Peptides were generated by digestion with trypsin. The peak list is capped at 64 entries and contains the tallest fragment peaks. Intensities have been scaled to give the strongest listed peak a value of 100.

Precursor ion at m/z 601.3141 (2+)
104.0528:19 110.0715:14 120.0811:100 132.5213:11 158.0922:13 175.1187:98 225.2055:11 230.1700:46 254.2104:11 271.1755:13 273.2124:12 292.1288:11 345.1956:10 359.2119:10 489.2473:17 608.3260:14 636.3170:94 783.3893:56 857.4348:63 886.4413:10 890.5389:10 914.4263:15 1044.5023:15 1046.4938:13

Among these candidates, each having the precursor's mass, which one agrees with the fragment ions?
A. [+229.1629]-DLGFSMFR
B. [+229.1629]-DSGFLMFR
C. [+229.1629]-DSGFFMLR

C, sequence [+229.1629]-DSGFFMLR.

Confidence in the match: confident, 99%
Interpreted peaks:
104.05	immonium M
120.08	immonium F
158.09	y(1)-NH3
175.12	y(1)
230.17	cleaved tag
271.18	y(2)-NH3
292.13	int(SGF)
345.20	b(1)
489.25	b(3)
608.33	a(4)
636.32	b(4)
783.39	b(5)
857.43	y(7)
914.43	b(6)